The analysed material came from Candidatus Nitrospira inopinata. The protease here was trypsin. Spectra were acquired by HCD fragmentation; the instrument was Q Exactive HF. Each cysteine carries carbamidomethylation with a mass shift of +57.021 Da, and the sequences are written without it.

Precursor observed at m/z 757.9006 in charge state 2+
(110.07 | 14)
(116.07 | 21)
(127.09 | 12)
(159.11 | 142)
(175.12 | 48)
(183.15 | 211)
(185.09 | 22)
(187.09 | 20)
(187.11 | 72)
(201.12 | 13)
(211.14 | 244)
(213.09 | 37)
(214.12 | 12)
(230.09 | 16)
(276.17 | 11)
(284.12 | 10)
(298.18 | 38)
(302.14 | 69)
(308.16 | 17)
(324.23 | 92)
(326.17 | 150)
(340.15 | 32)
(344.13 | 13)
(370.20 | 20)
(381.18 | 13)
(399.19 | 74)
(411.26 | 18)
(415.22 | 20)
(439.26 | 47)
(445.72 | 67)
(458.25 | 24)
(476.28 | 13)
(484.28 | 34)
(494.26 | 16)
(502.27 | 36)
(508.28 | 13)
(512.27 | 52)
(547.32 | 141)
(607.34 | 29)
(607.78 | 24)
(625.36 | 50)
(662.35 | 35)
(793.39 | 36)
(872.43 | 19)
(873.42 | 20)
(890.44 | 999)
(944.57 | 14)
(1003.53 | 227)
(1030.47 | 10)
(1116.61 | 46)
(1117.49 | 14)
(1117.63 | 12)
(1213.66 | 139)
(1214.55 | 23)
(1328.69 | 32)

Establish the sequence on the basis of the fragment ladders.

Neutral precursor mass: 1513.787 Da, from m/z 757.9006 at charge 2+.

y ions: C-terminus first, starting mass water plus a proton (19.018):
y1 175.12: +156.10 = R
y2 276.17: +101.05 = T
y4 476.28: +200.11 = a gap that may be L/I + S, or T + V (this step gives no order)
y5 547.32: +71.04 = A
y6 662.35: +115.03 = D
y7 793.39: +131.04 = M
y8 890.44: +97.05 = P
y9 1003.53: +113.09 = L/I
y10 1116.61: +113.08 = L/I
y11 1213.66: +97.05 = P
y12 1328.69: +115.03 = D
Last y -> MH+ (whole peptide): 186.10 = a gap that may be S + V (this step gives no order)

The b-ion series, read from the N-terminus, with a start of 1.007 (one proton):
b2 187.11: +186.10 = a gap that may be S + V (this step gives no order)
b3 302.14: +115.03 = D
b4 399.19: +97.05 = P
b5 512.27: +113.08 = L/I
b6 625.36: +113.09 = L/I

Reading, N- to C-terminus: <gap 186.10>DPLLPMDA<gap 200.11>TR (unresolved stretches are given as masses). Each L may be isoleucine.

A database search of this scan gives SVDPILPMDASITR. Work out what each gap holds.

SV weighs 186.100, for the gap of 186.10.
SI weighs 200.116, for the gap of 200.11.
Calculated mass 1513.781 Da; observed 1513.787 Da.

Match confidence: secure, 99%
Assignments: 890.44 [y(8)], 211.14 [internal PI], 1003.53 [y(9)], 183.15 [internal PI-CO], 326.17 [internal DPI], 159.11 [a(2)], 547.32 [y(5)], 1213.66 [y(11)], 324.23 [internal PIL], 399.19 [b(4)], 187.11 [b(2)], 302.14 [b(3)], 445.72 [y(8)++], 512.27 [b(5)], 625.36 [b(6)], 175.12 [y(1)], 439.26 [internal DPIL], 1116.61 [y(10)], 213.09 [internal DP], 793.39 [y(7)], 502.27 [y(9)++], 662.35 [y(6)], 484.28 [a(5)], 1328.69 [y(12)], 607.34 [y(11)++], 185.09 [internal DP-CO], 873.42 [y(8)-NH3], 872.43 [y(8)-H2O], 494.26 [b(5)-H2O], 201.12 [internal SI], 381.18 [b(4)-H2O], 476.28 [y(4)], 344.13 [internal PMD], 276.17 [y(2)], 284.12 [b(3)-H2O]